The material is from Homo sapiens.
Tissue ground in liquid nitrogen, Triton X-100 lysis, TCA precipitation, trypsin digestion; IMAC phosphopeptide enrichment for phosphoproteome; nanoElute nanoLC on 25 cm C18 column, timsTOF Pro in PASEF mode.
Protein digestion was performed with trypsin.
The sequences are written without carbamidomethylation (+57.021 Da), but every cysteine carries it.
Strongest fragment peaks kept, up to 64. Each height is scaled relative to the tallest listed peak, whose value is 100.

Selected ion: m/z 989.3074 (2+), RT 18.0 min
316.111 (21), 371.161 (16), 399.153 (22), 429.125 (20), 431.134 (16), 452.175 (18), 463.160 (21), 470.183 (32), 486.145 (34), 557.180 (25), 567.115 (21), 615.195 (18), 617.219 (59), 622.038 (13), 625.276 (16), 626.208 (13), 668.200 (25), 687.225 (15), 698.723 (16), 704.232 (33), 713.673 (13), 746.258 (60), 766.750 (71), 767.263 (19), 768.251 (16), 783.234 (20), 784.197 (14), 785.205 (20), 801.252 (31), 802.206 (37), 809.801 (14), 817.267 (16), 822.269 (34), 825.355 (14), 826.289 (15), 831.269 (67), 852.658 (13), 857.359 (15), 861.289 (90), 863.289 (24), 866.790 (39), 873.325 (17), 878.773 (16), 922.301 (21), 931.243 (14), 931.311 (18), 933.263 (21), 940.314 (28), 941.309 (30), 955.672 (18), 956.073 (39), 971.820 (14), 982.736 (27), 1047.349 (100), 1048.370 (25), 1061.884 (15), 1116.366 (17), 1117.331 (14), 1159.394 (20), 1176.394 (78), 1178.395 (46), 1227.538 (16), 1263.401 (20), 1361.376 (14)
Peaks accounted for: 463.16 is y(4); 802.21 is y(7) +GS[+79.9663]D; 931.24 is y(8) +E; 1117.33 is y(10) +GE; 1361.38 is y(12) +ED; 399.15 is b(4); 470.18 is b(5) +A; 617.22 is b(6) +M[+15.9949]; 746.26 is b(7) +E; 861.29 is b(8) +D; 1047.35 is b(10) +GE; 1176.39 is b(11) +E; 704.23 is y(7)-H3PO4; 784.20 is y(7)-H2O; 1263.40 is y(12)-H3PO4; 452.18 is b(5)-H2O; 940.31 is precursor-H3PO4^2; 316.11 is internal DEA; 431.13 is internal EDGE
Leading candidate: GPDEAM[+15.9949]EDGEEGS[+79.9663]DDEAE
Certainty: strong
Calculated mass: 1976.5990 Da | Precursor mass error: +0.6 ppm | Matched intensity: 40% | Bonds covered: 8 of 17 | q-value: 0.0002 | Protein match: EH domain-containing protein 2 (EHD2, Q9NZN4) | Protein positions: 426-443 | Protein's organism: Homo sapiens | Specificity: one end was not made by the enzyme